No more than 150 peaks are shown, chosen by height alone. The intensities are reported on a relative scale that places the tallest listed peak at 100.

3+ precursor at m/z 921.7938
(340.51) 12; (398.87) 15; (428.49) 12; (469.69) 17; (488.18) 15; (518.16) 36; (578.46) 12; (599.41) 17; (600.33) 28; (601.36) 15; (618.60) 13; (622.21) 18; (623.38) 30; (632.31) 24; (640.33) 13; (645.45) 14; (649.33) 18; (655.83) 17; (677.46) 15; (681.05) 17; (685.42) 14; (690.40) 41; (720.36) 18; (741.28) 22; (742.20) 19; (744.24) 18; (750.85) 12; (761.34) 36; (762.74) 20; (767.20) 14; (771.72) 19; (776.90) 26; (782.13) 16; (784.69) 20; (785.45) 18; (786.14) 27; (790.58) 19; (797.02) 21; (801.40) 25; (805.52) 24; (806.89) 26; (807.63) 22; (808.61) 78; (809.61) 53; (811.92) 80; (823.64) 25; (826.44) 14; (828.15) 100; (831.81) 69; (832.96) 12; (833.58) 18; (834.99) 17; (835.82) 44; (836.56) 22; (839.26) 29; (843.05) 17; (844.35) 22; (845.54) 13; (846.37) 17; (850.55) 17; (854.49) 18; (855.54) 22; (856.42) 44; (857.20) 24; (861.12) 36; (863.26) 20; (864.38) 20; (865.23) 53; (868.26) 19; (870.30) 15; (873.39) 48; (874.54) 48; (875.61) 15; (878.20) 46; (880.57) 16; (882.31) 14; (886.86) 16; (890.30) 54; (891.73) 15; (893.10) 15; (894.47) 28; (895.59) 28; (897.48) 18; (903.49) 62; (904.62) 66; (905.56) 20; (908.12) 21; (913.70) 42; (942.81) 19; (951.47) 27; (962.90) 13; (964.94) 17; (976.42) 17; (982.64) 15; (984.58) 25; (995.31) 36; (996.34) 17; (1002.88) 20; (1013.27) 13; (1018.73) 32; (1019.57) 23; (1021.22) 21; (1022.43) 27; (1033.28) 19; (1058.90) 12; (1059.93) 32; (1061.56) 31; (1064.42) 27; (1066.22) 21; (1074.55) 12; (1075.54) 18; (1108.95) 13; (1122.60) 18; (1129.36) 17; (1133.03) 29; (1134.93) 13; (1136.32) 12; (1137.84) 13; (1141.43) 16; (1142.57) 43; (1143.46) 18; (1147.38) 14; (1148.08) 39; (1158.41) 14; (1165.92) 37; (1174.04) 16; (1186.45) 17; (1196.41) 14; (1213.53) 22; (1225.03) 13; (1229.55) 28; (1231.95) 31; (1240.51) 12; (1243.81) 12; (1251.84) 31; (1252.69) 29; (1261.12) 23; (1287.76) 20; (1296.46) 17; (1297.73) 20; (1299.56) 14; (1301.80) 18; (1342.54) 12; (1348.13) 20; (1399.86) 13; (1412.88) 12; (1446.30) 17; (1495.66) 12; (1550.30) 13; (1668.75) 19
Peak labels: 518.16: y4; 904.62: y7 +C[Carbamidomethyl]LL; 1297.73: y10 +YDN[Deamidated]; 811.92: y13++ +PDI; 1251.84: y20++; 632.31: b5; 1141.43: b9; 677.46: b11++ +PD; 873.39: b14++ +IYD; 1174.04: b19++; 905.56: y7 isotope
Possible sequences:
1) FLEELKEHDPDIYDN[Deamidated]C[Carbamidomethyl]LLTLER, probability 45%
2) FLEELKEHDPDIYDNC[Carbamidomethyl]LLTLER at M+1, probability 5%
Neutral mass: 2762.360 Da

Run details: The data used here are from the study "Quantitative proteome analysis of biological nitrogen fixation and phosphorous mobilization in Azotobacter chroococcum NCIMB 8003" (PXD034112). Cleaved with trypsin. Spectra were acquired by CID fragmentation; the instrument was Orbitrap Fusion. Fragment tolerance: 0.5 m/z.